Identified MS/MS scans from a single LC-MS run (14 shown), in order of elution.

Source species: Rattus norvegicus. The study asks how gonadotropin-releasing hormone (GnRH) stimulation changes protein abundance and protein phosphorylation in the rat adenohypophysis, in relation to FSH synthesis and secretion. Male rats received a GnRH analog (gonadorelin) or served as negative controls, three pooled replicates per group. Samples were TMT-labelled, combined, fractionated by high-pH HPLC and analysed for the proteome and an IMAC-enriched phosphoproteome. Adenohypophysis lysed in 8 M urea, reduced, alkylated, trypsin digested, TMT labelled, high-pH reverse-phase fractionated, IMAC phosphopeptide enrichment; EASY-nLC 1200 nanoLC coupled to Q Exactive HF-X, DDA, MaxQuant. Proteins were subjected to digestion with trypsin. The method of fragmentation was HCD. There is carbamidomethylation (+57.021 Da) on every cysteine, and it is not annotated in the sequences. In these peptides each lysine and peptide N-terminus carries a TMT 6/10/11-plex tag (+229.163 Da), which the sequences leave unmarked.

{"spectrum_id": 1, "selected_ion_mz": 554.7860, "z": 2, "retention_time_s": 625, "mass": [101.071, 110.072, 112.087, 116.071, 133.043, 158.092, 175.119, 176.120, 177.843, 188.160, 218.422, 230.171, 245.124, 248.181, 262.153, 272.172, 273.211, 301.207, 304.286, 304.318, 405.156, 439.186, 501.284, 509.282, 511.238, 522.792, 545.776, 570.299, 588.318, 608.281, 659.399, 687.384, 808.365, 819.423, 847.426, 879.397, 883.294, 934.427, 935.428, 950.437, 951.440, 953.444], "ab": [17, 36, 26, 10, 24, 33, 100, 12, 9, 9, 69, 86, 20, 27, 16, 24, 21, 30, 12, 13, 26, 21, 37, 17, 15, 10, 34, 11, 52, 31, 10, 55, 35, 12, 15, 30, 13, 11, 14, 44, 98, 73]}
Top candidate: AAESVCSR
Reliability: confident, 99%
Observed mass: 1107.557 Da
Order taken from the database: A2-E3
Labelled peaks:
- 175.119: y1
- 230.171: intact tag
- 687.384: b5
- 588.318: b4
- 501.284: b3
- 808.365: y7
- 545.776: precursor-H2O++
- 158.092: y1-NH3
- 608.281: y5
- 301.207: b1
- 405.156: y3-NH3
- 112.087: imm R-NH3
- 133.043: imm C(cam)
- 273.211: a1
- 245.124: y2-NH3
- 262.153: y2
- 847.426: b6
- 819.423: a6
- 570.299: b4-H2O

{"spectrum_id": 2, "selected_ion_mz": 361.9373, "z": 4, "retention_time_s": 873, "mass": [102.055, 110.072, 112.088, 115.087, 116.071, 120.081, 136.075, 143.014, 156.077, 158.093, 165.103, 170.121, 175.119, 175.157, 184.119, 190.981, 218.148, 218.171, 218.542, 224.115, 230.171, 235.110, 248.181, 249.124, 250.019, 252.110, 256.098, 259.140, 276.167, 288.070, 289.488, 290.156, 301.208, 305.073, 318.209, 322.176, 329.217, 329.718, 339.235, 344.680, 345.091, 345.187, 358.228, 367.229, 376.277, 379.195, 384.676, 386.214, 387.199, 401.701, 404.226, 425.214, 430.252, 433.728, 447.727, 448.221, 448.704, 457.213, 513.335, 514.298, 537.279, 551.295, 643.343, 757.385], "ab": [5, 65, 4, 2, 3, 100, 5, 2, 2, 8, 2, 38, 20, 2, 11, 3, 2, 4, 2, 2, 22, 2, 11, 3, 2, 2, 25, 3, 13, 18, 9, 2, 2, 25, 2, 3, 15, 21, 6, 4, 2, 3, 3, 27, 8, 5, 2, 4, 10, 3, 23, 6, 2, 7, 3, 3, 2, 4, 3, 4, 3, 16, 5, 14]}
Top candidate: HFENHFQTR
Reliability: confident, 99%
Observed mass: 1443.720 Da
Order taken from the database: none
Labelled peaks:
- 120.081: imm F
- 110.072: imm H
- 367.229: b1
- 404.226: y3
- 230.171: intact tag
- 175.119: y1
- 551.295: y4
- 757.385: b4
- 276.167: y2
- 184.119: b1++
- 387.199: y3-NH3
- 158.093: y1-NH3
- 339.235: a1
- 102.055: imm E
- 379.195: b4++
- 643.343: b3
- 514.298: b2
- 112.088: imm R-NH3
- 386.214: y3-H2O
- 344.680: y5++
- 457.213: y7-H2O++
- 322.176: b3++
- 259.140: y2-NH3
- 447.727: b5++
- 401.701: y6++
- 252.110: internal-NH
- 224.115: internal-NH-CO

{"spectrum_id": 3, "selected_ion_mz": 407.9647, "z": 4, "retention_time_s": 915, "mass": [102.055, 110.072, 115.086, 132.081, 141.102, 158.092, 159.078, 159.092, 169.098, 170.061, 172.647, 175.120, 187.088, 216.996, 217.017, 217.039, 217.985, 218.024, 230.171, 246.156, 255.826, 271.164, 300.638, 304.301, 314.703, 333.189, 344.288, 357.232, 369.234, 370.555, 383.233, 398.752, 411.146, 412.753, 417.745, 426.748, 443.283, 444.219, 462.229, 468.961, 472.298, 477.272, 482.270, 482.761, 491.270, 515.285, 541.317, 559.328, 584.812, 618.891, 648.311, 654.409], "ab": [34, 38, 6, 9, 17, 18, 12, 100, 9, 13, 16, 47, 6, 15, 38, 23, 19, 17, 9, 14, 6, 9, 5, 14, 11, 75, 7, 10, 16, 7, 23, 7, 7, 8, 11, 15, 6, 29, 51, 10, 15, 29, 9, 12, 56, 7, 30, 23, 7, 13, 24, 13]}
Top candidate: RLEHSEWESAR
Reliability: confident, 99%
Observed mass: 1627.830 Da
Order taken from the database: R1-E3
Labelled peaks:
- 159.092: imm W
- 333.189: y3
- 491.270: b6++
- 462.229: y4
- 175.120: y1
- 110.072: imm H
- 102.055: imm E
- 444.219: y4-H2O
- 648.311: y5
- 383.233: b4++
- 158.092: y1-NH3
- 426.748: b5++
- 246.156: y2
- 159.078: internal-SA
- 482.761: b6-NH3++
- 417.745: b5-H2O++
- 314.703: b3++
- 482.270: b6-H2O++
- 230.171: intact tag
- 255.826: b4+++

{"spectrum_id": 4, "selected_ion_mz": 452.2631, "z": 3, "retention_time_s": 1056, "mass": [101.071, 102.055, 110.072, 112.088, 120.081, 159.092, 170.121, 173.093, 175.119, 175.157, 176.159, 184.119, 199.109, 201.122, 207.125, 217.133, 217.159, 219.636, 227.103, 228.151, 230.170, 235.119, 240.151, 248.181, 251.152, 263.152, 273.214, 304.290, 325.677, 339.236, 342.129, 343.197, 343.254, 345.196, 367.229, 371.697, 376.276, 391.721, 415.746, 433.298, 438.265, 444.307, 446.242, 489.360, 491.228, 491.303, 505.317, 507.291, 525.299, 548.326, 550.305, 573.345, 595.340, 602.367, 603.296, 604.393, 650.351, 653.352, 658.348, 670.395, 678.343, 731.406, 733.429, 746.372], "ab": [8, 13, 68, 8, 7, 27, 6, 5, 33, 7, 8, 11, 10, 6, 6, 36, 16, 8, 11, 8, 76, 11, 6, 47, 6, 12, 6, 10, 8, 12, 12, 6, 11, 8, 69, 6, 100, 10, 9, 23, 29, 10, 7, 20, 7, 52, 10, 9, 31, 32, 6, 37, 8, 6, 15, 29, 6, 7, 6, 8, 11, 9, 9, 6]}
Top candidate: HASPEDIK
Reliability: confident, 99%
Observed mass: 1353.767 Da
Order taken from the database: none
Labelled peaks:
- 376.276: y1
- 230.170: intact tag
- 367.229: b1
- 110.072: imm H
- 525.299: b3
- 604.393: y3
- 438.265: b2
- 489.360: y2
- 102.055: imm E
- 342.129: internal-PED
- 339.236: a1
- 263.152: b3++
- 184.119: b1++
- 507.291: b3-H2O
- 415.746: y5++
- 733.429: y4
- 219.636: b2++

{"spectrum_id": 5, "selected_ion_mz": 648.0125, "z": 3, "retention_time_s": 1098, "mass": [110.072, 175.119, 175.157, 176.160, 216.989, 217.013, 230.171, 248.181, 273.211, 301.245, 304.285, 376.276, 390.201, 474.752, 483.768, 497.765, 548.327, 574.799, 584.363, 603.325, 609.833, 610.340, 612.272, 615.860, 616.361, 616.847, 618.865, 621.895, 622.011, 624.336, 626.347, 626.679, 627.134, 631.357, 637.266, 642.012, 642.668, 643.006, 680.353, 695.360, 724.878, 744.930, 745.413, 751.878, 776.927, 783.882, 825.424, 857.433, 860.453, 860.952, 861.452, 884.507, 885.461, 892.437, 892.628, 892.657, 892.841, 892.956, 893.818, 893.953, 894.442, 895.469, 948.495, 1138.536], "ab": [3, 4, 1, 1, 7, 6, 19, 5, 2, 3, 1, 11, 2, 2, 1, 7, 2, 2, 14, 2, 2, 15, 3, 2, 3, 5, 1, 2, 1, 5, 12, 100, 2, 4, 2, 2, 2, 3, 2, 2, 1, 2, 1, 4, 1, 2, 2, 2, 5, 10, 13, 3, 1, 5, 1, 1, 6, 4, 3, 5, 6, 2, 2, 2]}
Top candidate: CSCKPGVM[+15.9949]GDK
Reliability: probable, 90%
Observed mass: 1941.016 Da
Order taken from the database: S2-C3, P5-G6, G9-D10
Labelled peaks:
- 626.679: precursor-CH4SO+++
- 230.171: intact tag
- 376.276: y1
- 497.765: b4++
- 624.336: b7++
- 884.507: y7-CH4SO
- 948.495: y7
- 642.012: precursor-H2O+++
- 574.799: b6++
- 548.327: y3
- 390.201: b1
- 783.882: b10++
- 695.360: y4
- 637.266: b3
- 474.752: y7++
- 776.927: y10++
- 724.878: y9-NH3++

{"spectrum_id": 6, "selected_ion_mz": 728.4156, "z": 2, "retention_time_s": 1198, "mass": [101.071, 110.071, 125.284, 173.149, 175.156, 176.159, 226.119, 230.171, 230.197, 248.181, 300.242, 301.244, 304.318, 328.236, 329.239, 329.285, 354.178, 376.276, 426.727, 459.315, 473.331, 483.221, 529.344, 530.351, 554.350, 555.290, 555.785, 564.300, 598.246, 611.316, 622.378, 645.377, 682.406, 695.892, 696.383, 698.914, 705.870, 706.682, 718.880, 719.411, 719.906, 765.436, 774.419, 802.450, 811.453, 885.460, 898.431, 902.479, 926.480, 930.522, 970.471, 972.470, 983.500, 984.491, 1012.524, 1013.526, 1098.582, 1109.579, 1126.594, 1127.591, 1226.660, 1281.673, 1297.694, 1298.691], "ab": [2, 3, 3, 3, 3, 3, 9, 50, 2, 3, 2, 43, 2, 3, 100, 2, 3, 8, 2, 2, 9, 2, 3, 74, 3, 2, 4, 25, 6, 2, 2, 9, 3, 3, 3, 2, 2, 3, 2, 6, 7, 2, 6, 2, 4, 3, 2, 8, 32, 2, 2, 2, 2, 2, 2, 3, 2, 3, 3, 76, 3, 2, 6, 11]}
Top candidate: VPQQEDGPK
Reliability: confident, 99%
Observed mass: 1454.817 Da
Order taken from the database: P2-Q3
Labelled peaks:
- 329.239: b1
- 1127.591: y8
- 530.351: y3
- 230.171: intact tag
- 301.244: a1
- 926.480: b6
- 564.300: y8++
- 226.119: internal-PQ
- 645.377: y4
- 473.331: y2
- 902.479: y6
- 376.276: y1
- 719.906: precursor-NH3++
- 598.246: internal-PQQED
- 774.419: y5
- 719.411: precursor-H2O++
- 555.785: y8-NH3++
- 811.453: b5
- 354.178: internal-PQQ
- 554.350: b3
- 1109.579: y8-H2O
- 885.460: y6-NH3
- 682.406: b4
- 483.221: internal-PQQE
- 983.500: b7
- 1012.524: y7-H2O
- 101.071: imm Q
- 555.290: y8-H2O++

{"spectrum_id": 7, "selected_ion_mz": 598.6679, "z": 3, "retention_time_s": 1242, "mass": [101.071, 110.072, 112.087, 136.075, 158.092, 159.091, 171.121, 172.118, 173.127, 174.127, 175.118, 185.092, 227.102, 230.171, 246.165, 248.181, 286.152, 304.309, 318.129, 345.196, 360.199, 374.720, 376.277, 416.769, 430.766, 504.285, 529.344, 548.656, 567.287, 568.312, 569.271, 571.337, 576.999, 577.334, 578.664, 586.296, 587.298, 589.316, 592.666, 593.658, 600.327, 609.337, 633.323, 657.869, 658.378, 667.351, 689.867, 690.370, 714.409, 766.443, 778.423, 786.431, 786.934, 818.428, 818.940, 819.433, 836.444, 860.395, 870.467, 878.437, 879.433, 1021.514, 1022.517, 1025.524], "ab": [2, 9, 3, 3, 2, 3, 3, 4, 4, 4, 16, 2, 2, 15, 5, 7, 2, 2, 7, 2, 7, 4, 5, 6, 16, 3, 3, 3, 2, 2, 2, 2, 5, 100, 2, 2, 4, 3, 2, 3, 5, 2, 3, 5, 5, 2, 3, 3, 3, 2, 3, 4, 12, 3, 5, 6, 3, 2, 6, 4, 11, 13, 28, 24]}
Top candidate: GKTDM[+15.9949]EEIIQR
Reliability: probable, 90%
Observed mass: 1792.982 Da
Order taken from the database: G1-D4, I9-Q10
Labelled peaks:
- 577.334: precursor-CH4SO+++
- 175.118: y1
- 430.766: b4++
- 230.171: intact tag
- 870.467: y7-CH4SO
- 658.378: y5
- 690.370: b8++ M+1
- 112.087: imm R-NH3
- 633.323: b7++
- 529.344: y4
- 689.867: b8++
- 504.285: b5++
- 592.666: precursor-H2O+++
- 286.152: y2-NH3
- 158.092: y1-NH3
- 101.071: imm Q

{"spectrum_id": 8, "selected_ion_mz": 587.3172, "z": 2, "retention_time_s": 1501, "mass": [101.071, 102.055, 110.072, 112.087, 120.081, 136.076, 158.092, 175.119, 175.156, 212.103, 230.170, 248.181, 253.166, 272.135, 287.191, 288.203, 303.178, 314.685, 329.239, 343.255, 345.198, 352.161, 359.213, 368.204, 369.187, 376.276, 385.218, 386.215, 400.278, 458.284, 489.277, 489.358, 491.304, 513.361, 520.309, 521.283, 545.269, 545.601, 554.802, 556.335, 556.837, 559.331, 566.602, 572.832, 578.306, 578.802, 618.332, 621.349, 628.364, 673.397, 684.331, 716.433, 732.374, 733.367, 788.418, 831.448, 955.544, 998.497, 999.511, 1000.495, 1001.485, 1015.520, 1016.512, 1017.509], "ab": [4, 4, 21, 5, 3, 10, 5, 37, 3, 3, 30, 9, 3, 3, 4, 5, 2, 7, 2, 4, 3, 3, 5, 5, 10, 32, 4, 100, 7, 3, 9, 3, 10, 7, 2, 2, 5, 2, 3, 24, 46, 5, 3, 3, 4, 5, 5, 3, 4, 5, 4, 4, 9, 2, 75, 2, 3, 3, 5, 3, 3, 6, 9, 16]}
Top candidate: GLLCDPNR
Reliability: probable, 95%
Observed mass: 1172.620 Da
Order taken from the database: P6-N7
Labelled peaks:
- 386.215: y3
- 788.418: b5
- 175.119: y1
- 230.170: intact tag
- 369.187: y3-NH3
- 400.278: b2
- 513.361: b3
- 158.092: y1-NH3
- 112.087: imm R-NH3
- 999.511: b7
- 673.397: b4
- 578.802: precursor-NH3++
- 368.204: y3-H2O
- 287.191: b1
- 578.306: precursor-H2O++
- 212.103: internal-PN
- 272.135: y2-NH3

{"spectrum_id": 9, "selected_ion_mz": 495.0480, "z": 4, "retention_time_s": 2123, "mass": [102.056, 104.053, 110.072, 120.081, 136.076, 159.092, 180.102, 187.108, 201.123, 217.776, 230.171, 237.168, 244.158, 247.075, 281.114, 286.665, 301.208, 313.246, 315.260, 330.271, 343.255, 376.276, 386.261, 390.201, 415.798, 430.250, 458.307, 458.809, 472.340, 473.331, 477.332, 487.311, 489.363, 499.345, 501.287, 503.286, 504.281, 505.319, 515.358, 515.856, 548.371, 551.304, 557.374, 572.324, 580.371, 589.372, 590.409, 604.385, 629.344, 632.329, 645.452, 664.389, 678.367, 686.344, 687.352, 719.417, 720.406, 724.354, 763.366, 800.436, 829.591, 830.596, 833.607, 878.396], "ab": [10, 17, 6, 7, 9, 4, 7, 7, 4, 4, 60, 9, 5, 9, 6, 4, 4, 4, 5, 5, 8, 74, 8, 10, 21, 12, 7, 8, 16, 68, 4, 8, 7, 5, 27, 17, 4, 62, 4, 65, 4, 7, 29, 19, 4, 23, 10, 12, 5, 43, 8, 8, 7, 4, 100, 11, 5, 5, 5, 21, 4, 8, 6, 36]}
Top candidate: AEAADLM[+15.9949]SLKPK
Reliability: confident, 99%
Observed mass: 1976.163 Da
Order taken from the database: none
Labelled peaks:
- 687.352: b5
- 376.276: y1
- 473.331: y2
- 515.856: y5++
- 230.171: intact tag
- 557.374: y6-CH4SO++
- 501.287: b3
- 589.372: y6++
- 800.436: b6
- 415.798: y3++
- 572.324: b4
- 104.053: imm M
- 472.340: y4++
- 430.250: b2
- 102.056: imm E
- 237.168: y2++
- 201.123: internal-SL
- 580.371: y6-H2O++
- 301.208: b1

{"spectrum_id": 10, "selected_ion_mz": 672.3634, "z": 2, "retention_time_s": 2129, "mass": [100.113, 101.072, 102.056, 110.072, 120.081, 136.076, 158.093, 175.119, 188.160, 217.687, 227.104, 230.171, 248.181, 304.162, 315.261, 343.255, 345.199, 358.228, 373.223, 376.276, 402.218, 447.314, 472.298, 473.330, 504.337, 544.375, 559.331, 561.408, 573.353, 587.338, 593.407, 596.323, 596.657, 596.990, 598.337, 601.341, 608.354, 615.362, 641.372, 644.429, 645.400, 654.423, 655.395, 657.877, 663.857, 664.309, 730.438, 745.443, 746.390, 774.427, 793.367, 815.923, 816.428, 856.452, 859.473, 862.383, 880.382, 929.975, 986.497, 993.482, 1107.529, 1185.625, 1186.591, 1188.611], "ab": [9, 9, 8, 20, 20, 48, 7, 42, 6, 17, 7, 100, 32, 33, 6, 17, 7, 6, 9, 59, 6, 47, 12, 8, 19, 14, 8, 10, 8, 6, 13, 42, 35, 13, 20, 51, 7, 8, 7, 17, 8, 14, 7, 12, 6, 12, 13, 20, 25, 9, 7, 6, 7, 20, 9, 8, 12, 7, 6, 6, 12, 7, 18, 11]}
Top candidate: QSSVDIYFR
Reliability: probable, 95%
Observed mass: 1342.712 Da
Order taken from the database: S2-D5, Y7-F8
Labelled peaks:
- 230.171: intact tag
- 136.076: imm Y
- 175.119: y1
- 746.390: b5
- 598.337: y4
- 120.081: imm F
- 859.473: b6
- 101.072: imm Q
- 158.093: y1-NH3
- 986.497: y8
- 358.228: b1

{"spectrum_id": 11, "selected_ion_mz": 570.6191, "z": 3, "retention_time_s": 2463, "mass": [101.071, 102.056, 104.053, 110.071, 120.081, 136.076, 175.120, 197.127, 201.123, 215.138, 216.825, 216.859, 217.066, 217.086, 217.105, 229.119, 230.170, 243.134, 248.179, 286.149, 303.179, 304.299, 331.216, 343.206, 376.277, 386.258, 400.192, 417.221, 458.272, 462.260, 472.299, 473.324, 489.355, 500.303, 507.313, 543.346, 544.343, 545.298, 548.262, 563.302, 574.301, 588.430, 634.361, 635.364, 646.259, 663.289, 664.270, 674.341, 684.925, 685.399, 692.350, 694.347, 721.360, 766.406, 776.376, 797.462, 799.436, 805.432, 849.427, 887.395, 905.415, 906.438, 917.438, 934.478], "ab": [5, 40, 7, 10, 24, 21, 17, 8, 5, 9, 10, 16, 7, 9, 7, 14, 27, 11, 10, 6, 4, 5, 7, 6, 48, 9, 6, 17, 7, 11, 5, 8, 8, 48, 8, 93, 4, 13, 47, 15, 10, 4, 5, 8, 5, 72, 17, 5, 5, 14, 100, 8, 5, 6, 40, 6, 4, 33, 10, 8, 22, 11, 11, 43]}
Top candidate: TMTELEIDMNQR
Reliability: confident, 99%
Observed mass: 1708.835 Da
Order taken from the database: none
Labelled peaks:
- 692.350: b4
- 663.289: y5
- 548.262: y4
- 934.478: b6
- 102.056: imm E
- 776.376: y6
- 805.432: b5
- 230.170: intact tag
- 905.415: y7
- 417.221: y3
- 175.120: y1
- 563.302: b3
- 229.119: internal-ID
- 545.298: b3-H2O
- 462.260: b2
- 243.134: internal-EL
- 215.138: internal-EL-CO
- 887.395: y7-H2O
- 104.053: imm M
- 331.216: b1
- 286.149: y2-NH3
- 400.192: y3-NH3
- 201.123: internal-ID-CO
- 674.341: b4-H2O
- 101.071: imm Q
- 646.259: y5-NH3
- 303.179: y2

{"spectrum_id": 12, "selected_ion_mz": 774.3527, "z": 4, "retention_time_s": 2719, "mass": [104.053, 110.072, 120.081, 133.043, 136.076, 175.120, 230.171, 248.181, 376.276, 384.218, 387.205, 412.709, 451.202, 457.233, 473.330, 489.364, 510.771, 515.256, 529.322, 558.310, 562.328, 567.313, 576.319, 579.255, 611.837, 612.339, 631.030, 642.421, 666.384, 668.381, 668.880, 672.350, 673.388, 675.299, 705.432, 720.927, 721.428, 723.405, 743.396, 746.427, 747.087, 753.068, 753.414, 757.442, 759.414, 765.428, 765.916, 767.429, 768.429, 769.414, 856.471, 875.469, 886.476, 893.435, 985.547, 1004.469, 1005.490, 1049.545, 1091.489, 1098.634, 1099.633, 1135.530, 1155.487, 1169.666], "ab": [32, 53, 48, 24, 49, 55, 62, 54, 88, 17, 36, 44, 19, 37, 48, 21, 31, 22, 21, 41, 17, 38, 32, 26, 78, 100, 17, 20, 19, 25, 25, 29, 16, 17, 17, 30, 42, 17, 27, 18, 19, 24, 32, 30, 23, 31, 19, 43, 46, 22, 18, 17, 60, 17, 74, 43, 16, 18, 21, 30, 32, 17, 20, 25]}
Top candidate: EAQNTCAMLTTFNEVDM[+15.9949]SNIQEM[+15.9949]R
Reliability: probable, 85%
Alternative assignments: something else - unlikely, 15%
Observed mass: 3093.382 Da
Order taken from the database: E1-Q3, T5-A7, M8-V15, D16-I20, E22-M23
Labelled peaks:
- 230.171: intact tag
- 175.120: y1
- 120.081: imm F
- 1004.469: b7
- 558.310: b3
- 104.053: imm M
- 672.350: b4
- 579.255: y4
- 133.043: imm C(cam)
- 515.256: y4-CH4SO
- 1091.489: y9-CH4SO
- 1155.487: y9
- 451.202: y3

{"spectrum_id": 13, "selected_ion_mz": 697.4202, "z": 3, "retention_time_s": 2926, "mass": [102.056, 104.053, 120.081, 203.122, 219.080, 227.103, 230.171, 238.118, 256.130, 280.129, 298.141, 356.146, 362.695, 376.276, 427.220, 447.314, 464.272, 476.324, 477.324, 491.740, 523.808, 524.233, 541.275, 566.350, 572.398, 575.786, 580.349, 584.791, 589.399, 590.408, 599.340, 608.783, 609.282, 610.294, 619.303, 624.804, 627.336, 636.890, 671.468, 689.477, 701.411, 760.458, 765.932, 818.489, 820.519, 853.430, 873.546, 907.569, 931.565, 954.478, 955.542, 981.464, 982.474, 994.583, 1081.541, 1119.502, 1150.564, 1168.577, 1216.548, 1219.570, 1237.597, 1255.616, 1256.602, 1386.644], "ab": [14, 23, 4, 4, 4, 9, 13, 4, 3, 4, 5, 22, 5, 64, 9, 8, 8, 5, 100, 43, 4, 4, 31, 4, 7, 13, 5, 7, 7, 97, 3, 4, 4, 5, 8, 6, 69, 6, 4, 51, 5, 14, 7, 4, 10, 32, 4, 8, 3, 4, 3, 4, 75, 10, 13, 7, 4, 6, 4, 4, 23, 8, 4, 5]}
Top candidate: KEWSGLLEELAK
Reliability: probable, 90%
Observed mass: 2089.239 Da
Order taken from the database: K1-G5
Labelled peaks:
- 376.276: y1
- 102.056: imm E
- 230.171: intact tag
- 447.314: y2
- 765.932: b9++
- 636.890: b7++
- 580.349: b6++
- 701.411: b8++
- 818.489: y5
- 523.808: b5++
- 931.565: y6
Likely interfering peptide: LFVGNLPPDITEEEMR (3+), giving b5 760.458, b6 873.546, y9 1119.502, y10 1216.548

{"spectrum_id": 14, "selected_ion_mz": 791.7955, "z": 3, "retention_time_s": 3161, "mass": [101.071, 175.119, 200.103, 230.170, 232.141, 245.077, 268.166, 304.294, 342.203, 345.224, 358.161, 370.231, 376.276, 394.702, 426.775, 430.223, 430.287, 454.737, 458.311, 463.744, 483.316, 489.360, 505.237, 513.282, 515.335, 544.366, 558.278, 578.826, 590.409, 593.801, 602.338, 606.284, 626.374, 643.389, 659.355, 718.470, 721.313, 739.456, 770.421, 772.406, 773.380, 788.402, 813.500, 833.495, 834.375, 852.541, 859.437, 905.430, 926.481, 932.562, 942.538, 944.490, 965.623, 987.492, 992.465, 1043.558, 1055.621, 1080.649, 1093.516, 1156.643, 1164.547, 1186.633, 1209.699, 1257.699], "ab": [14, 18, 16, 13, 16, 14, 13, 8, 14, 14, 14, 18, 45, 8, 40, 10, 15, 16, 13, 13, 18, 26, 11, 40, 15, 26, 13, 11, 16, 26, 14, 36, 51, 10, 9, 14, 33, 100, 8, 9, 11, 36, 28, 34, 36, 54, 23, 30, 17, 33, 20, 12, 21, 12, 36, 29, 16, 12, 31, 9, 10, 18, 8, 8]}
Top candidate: TVPQDSSVIATLVDQTIK
Reliability: confident, 99%
Observed mass: 2372.365 Da
Order taken from the database: T1-V2, P3-D5, A10-L12
Labelled peaks:
- 376.276: y1
- 833.495: y5
- 932.562: y6
- 1043.558: b8
- 489.360: y2
- 926.481: b7-H2O
- 590.409: y3
- 430.287: b2
- 101.071: imm Q
- 718.470: y4
- 230.170: intact tag
- 944.490: b7
- 1156.643: b9
- 770.421: b5
Likely interfering peptide: APDIILLDEATSALDTSNER (3+), giving y1 175.119, y4 505.237, y5 606.284, b4 626.374, y6 721.313, b5 739.456, b6 852.541, y8 905.430, b7 965.623, y9 992.465, b8 1080.649, y10 1093.516, y11 1164.547, b9 1209.699